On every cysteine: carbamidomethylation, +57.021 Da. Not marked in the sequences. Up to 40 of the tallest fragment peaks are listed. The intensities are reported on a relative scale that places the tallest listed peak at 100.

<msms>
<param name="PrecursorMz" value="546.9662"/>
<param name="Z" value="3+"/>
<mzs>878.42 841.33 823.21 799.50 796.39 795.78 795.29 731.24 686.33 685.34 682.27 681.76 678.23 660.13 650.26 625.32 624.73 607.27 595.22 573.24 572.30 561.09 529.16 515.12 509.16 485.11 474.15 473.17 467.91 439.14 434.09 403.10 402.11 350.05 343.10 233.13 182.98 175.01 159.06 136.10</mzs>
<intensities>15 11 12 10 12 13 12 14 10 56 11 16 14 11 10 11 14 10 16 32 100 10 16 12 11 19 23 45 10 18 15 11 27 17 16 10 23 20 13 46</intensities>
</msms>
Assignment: YADLSGAYLIVANLR [near certain, 99%]
PTMs: none | Chemical formula: C75H119N19O22 | Precursor mass error: -0.6 ppm | Share of listed intensity explained: 52% | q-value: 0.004 | Protein's organism: Trichodesmium erythraeum | Precursor neutral mass: 1637.877 Da | Residues the ladder does not order: Y1-D3, L4-G6, N13-L14
Labelled peaks: y1 = 175.01, y3 = 402.11, y4 = 473.17, y5 = 572.30, y6 = 685.34, y6^2 = 343.10, b3 = 350.05, b6 = 607.27, b7 = 678.23, b8 = 841.33, immonium Y = 136.10, y5+i = 573.24, y6+i = 686.33

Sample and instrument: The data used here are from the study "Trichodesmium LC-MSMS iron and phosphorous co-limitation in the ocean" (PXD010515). The analysed material came from Trichodesmium erythraeum IMS101. Conditions of this sample: strain: IMS101. enzyme=trypsin. Recorded on Orbitrap Fusion. Expect fragment mass errors of up to 0.5 m/z.